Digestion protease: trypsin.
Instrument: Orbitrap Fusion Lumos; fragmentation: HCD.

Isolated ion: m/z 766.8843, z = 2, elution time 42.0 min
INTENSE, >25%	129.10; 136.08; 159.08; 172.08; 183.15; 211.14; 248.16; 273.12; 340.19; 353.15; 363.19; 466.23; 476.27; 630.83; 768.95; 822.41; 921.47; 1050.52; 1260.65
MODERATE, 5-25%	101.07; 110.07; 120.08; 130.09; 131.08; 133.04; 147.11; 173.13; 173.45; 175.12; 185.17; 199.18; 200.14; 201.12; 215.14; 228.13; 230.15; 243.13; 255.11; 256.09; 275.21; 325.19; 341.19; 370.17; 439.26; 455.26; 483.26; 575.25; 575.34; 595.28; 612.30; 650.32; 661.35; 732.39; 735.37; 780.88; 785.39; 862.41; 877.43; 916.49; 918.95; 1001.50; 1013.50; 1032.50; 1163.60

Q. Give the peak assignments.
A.
y1	147.11
y2	248.16
y3	363.19
y4	476.27
y5	575.34
y6	735.37
y7	822.41
y8	921.47
y9	1050.52
y10	1163.60
y11	1260.65
y11^2	630.83
b2	159.08
b3	273.12
b4	370.17
b5	483.26
b6	612.30
y1-H2O	129.10
y1-NH3	130.09
y2-H2O	230.15
y9-H2O	1032.50
b3-H2O	255.11
b3-NH3	256.09
b4-NH3	353.15
b5-NH3	466.23
b6-NH3	595.28
a2	131.08
a5	455.26
PI-CO internal	183.15
PI internal	211.14
IE-CO internal	215.14
IE internal	243.13
NPI internal	325.19
PIE internal	340.19
PIEV internal	439.26
imm C(cam)	133.04

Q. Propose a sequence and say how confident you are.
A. TGNPIEVSC[Carbamidomethyl]VIDTK (near certain)

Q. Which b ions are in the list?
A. b2, b3, b4, b5 and b6.